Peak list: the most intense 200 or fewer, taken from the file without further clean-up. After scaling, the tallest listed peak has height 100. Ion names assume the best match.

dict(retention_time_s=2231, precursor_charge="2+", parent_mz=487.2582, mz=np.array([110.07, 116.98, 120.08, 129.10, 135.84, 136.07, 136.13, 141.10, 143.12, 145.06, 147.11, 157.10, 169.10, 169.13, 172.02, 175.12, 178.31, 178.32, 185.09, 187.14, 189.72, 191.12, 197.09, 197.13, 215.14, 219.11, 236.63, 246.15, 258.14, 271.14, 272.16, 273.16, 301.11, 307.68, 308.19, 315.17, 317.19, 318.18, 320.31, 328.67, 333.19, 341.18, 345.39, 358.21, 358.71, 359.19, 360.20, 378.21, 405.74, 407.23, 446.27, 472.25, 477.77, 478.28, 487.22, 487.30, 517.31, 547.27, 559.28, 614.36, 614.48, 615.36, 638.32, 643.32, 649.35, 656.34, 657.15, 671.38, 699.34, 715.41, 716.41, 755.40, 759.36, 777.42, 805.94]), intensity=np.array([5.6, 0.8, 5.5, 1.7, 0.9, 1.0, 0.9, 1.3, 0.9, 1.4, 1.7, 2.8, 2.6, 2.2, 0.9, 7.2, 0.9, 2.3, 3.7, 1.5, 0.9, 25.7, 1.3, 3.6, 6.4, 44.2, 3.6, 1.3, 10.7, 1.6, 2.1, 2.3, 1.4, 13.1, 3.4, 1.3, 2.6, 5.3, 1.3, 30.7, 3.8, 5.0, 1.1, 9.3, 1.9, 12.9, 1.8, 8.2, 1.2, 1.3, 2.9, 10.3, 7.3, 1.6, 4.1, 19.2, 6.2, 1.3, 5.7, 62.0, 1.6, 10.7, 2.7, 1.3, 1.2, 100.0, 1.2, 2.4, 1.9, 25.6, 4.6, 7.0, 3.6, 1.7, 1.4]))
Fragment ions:
m/z 120.08: imm(F)
m/z 141.10: int PA-CO
m/z 157.10: int PS-CO
m/z 169.10: int PA
m/z 169.13: int VP-CO
m/z 175.12: y_1
m/z 185.09: int PS
m/z 191.12: a_2
m/z 197.13: int VP
m/z 219.11: b_2
m/z 236.63: y_4²⁺
m/z 271.14: y_5-H2O²⁺
m/z 318.18: b_3
m/z 328.67: y_6²⁺
m/z 378.21: y_7²⁺
m/z 472.25: y_4
m/z 559.28: y_5
m/z 638.32: y_6-H2O
m/z 656.34: y_6
m/z 755.40: y_7
Assignment: AFVPSPAER, 98%
Mods: none
Elemental formula: C44H68N12O13
Precursor mass error: -1.1 ppm
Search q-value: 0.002
Precursor neutral mass: 972.502 Da
Peptide ends: one end was not made by the enzyme
Order taken from the database: A1-F2, P6-E8

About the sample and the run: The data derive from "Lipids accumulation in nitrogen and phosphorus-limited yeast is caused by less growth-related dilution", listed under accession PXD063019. Organisms in this study: Yarrowia lipolytica and Rhodotorula toruloides. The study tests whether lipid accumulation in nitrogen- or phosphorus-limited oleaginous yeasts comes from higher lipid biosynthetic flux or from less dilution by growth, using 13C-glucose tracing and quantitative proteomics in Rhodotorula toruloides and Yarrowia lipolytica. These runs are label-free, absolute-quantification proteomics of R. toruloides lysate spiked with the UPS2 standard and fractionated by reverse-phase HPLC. Sample details: strain: IFO0880; material: cells; method: label-free data-dependent acquisition, Orbitrap Fusion Lumos. Digested with trypsin. The technique used to fragment the peptides was HCD.